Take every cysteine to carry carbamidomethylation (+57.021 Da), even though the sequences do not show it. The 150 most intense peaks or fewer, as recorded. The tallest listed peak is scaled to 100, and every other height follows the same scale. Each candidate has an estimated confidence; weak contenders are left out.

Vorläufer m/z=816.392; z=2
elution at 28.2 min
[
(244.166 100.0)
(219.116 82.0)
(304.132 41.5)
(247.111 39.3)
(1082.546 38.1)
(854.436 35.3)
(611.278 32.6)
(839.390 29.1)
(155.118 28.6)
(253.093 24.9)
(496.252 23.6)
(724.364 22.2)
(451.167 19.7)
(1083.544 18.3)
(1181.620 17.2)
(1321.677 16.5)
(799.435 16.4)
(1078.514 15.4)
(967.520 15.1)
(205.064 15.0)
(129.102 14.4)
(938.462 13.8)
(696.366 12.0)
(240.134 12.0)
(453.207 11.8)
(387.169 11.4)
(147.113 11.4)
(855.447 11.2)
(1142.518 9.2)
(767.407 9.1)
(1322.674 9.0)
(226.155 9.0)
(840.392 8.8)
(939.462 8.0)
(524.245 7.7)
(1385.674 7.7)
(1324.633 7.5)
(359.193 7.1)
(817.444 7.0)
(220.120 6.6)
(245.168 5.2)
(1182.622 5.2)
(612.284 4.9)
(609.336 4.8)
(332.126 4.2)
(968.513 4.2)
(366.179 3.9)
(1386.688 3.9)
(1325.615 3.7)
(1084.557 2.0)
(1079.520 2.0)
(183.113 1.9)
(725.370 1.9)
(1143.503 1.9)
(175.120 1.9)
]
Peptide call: M(ox)VGM(ox)VDISASLHDPK, 0.99
Modified residues: oxidation on M1 and oxidation on M4
Monoisotopic mass: 1630.7695 Da
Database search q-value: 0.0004
Taxon: Leishmania mexicana
Peaks accounted for:
129.102: y1-18
147.113: y1
183.113: b2-64
205.064: internal-GM(ox)
219.116: a2
220.120: a2+i
226.155: y2-18
240.134: b3-64
244.166: y2
245.168: y2+i
247.111: b2
253.093: internal-HD
304.132: b3
359.193: y3
366.179: internal-LHD
387.169: b4-64
451.167: b4
453.207: internal-SLHD
496.252: y4
609.336: y5
696.366: y6
767.407: y7
854.436: y8
855.447: y8+i
967.520: y9
1082.546: y10
1083.544: y10+i
1084.557: y10+2i
1181.620: y11
1182.622: y11+i
1321.677: y13-64
1322.674: y13-64+i
1385.674: y13
1386.688: y13+i

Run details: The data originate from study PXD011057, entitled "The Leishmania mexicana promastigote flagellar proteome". Source organism: Leishmania mexicana MHOM/GT/2001/U1103. Sample details: run type: fraction series; time: promastigote stage; material: deflagellated cell bodies; extract: detergent-soluble (1% octylglucoside supernatant); fraction: gel slice 3. Digestion of the proteins employed trypsin. The measurements were made on Q Exactive.